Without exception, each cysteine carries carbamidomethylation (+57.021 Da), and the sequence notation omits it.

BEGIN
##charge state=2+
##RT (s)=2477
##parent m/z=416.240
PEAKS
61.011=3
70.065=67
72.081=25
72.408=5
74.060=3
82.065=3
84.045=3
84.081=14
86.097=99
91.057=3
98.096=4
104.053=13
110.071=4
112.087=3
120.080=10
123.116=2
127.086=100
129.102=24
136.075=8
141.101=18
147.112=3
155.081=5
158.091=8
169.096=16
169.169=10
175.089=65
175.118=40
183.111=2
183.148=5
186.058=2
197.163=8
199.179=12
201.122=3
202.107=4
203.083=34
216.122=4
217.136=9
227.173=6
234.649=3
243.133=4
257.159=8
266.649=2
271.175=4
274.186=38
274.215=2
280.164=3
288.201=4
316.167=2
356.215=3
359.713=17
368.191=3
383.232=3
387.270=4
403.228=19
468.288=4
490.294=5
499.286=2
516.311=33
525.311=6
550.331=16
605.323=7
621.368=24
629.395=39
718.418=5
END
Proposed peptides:
  AMLLEVR | 99%
Mods: none; Formula: C36H66N10O10S; Monoisotopic mass: 830.4684 Da; Bond coverage: 5 of 6; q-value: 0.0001; Protein match: Transcription termination/antitermination protein NusA (nusA, A0A0K2GIS2); Position in protein: 180-186; Taxon: Nitrospira moscoviensis; Neutral mass: 830.465 Da; Residues whose order the peaks leave open: A1-M2
Annotated peaks: imm. V = 72.08 | imm. E-H2O = 84.05 | imm. L/I = 86.10 | imm. M = 104.05 | imm. R-NH3 = 112.09 | y1-NH3 = 158.09 | a2 = 175.09 | y1 = 175.12 | LL-CO internal = 199.18 | b2 = 203.08 | LL internal = 227.17 | LE internal = 243.13 | y2-NH3 = 257.16 | y2 = 274.19 | b3 = 316.17 | LLE internal = 356.22 | y3 = 403.23 | y4-NH3 = 499.29 | y4 = 516.31 | y5 = 629.40

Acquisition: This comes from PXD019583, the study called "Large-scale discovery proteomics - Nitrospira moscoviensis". The sample was obtained from Nitrospira moscoviensis. Sample conditions: run type: fraction series; strain: M-1; genome: NZ_CP011801.1; material: cells; medium: NOB mineral salts medium with nitrite; setting: membrane bioreactor, steady state; extract: soluble protein fraction, high pH reversed-phase fractionated; fraction: high pH fraction 4. Proteolysis was carried out with trypsin. Mass spectrometer: Q Exactive.